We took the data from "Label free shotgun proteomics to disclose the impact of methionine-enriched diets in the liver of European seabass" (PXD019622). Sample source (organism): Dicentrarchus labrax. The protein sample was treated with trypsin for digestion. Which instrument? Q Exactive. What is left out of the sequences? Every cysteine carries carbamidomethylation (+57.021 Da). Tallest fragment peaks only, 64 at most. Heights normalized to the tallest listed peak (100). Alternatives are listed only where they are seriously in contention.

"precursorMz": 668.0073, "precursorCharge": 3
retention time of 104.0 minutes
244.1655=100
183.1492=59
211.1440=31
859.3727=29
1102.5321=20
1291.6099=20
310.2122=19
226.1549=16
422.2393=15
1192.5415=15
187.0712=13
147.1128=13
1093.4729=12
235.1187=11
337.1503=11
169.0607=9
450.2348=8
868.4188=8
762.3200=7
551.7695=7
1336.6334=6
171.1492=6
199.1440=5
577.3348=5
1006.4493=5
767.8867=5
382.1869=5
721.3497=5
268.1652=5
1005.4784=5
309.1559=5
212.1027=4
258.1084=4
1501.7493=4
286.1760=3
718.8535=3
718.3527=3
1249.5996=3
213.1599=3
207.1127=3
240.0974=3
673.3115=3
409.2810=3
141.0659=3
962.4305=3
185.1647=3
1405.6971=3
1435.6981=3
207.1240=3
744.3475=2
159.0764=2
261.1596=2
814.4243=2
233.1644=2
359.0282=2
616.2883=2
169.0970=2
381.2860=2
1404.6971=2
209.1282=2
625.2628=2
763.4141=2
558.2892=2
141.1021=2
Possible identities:
1. EGAPIVVSFPHFYQADPK (99%)
Mods: none
Mass error: +0.2 ppm
Matched intensity: 73%
Backbone bonds with an ion: 13 of 17
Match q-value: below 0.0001
Protein: Lysosome membrane protein 2 (scarb2a, A0A8C4DEG6)
Position in protein: 338-355
Organism: Dicentrarchus labrax
Residues whose order the peaks leave open: E1-G2, P4-I5, Q14-D16
Fragment assignments:
internal AP-CO: 141.10
y1: 147.11
a2: 159.08
b2-H2O: 169.06
internal AP: 169.10
internal VV-CO: 171.15
internal PI-CO: 183.15
internal IV-CO: 185.16
b2: 187.07
internal VV: 199.14
internal PH-CO: 207.12
internal PI: 211.14
internal IV: 213.16
y2-H2O: 226.15
internal PH: 235.12
b3-H2O: 240.10
y2: 244.17
b3: 258.11
internal VVS-H2O: 268.17
internal VVS: 286.18
internal PIV: 310.21
b4-H2O: 337.15
internal FPH: 382.19
internal PIVV: 409.28
b5-H2O: 450.23
y9(2+): 551.77
y5: 558.29
internal PHFYQ: 673.31
y12(2+): 718.35
y12(2+) M+1: 718.85
y6: 721.35
internal PHFYQA: 744.35
y13(2+): 767.89
y7: 868.42
y8: 1005.48
y9: 1102.53
y10: 1249.60
y11: 1336.63
y12: 1435.70